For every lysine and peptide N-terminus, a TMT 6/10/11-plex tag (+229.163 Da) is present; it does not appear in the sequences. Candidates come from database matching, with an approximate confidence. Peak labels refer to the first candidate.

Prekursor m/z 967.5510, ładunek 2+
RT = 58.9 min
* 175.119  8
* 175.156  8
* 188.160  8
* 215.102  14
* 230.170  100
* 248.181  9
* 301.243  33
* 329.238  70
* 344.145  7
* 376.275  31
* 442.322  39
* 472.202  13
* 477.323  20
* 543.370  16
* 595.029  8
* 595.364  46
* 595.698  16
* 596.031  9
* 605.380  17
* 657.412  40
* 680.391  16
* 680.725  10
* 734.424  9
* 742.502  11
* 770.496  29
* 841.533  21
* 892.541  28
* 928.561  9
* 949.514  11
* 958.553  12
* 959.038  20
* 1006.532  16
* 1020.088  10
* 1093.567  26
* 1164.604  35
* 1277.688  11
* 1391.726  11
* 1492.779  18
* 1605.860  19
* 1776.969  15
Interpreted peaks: 230.17: intact tag; 329.24: b1; 657.41: b4; 442.32: b2; 1164.60: y9; 301.24: a1; 376.28: y1; 770.50: b5; 1093.57: y8; 841.53: b6; 959.04: precursor-NH3 2+; 477.32: y2; 1605.86: y13; 1492.78: y12; 605.38: y3; 543.37: b3; 1006.53: y7; 958.55: precursor-H2O 2+; 1391.73: y11; 949.51: y6; 742.50: a5; 1277.69: y10; 928.56: b7; 734.42: y4
Top candidate: VITNIASGSQEQTK
Certainty: 99%
Modifications: only the fixed ones
Chemical formula: C77[13C]8H146N20[15N]2O28
Mass error: -0.6 ppm
Matched intensity: 74%
Cleavages seen: 12 of 13
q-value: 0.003
Source protein: Importin subunit alpha (Q7KAV0)
Position in protein: 158-171
Taxon: Plasmodium falciparum
Neutral mass: 1933.087 Da
Cleavage: one end was not made by the enzyme
Stretches of unproven order: S9-Q10

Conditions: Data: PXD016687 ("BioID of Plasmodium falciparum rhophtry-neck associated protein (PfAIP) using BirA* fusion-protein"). The specimen is from Plasmodium falciparum. The sample: material: schizont-infected erythrocytes; genotype: PfAIP-2xFKBP-GFP with mCherry-FRB-BirA* ligase; extract: streptavidin enrichment of biotinylated proteins; method: TMT labelling, nanoLC-MS/MS Q Exactive Plus, positive DDA; mixed samples: rapalog-treated and untreated. The digestion used trypsin.